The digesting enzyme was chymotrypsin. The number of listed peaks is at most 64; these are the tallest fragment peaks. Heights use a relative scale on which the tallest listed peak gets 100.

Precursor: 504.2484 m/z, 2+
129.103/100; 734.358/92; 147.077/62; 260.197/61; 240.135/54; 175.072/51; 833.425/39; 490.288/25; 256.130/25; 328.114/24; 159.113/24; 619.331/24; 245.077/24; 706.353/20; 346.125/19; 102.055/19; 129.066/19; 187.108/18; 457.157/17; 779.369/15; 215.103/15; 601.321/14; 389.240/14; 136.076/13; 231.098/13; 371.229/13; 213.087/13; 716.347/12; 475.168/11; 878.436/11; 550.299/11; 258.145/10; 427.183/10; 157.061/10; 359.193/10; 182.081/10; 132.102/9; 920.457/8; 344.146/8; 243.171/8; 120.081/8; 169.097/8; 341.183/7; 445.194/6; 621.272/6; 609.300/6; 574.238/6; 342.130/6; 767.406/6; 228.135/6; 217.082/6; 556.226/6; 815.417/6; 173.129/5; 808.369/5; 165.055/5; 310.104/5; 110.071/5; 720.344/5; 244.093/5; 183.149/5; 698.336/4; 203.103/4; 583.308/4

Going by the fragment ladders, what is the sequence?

The precursor is at m/z 504.2484, its charge is 2+, and its neutral mass is 1006.482 Da.

Take water plus a proton (19.018) as the start and read the y series from the C-terminus:
y1 132.102: +113.084 = L/I
y2 260.197: +128.095 = K
y3 389.240: +129.043 = E
y4 490.288: +101.048 = T
y5 619.331: +129.043 = E
y6 734.358: +115.027 = D
y7 833.425: +99.067 = V
y8 920.457: +87.032 = S
From: last y ion; to: whole peptide (MH+); difference: 87.03 = S

Matched to SSVDETEKL, 1006.482 Da calc. Note that the steps do not separate L from I.

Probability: 99%
Fragment matches:
- 734.358: y6
- 147.077: a2
- 260.197: y2
- 240.135: internal-EK-H2O
- 175.072: b2
- 833.425: y7
- 490.288: y4
- 256.130: b3-H2O
- 328.114: internal-DET-H2O
- 159.113: internal-SV-CO
- 619.331: y5
- 245.077: internal-DE
- 346.125: internal-DET
- 102.055: immonium E
- 187.108: internal-SV
- 215.103: internal-VD
- 601.321: y5-H2O
- 389.240: y3
- 231.098: internal-ET
- 371.229: y3-H2O
- 213.087: internal-ET-H2O
- 716.347: y6-H2O
- 475.168: internal-DETE
- 258.145: internal-EK
- 157.061: b2-H2O
- 359.193: internal-TEK
- 132.102: y1
- 920.457: y8
- 344.146: internal-VDE
- 243.171: y2-NH3
- 169.097: internal-SV-H2O
- 341.183: internal-TEK-H2O
- 445.194: internal-VDET
- 217.082: internal-DE-CO
- 815.417: y7-H2O
- 203.103: internal-ET-CO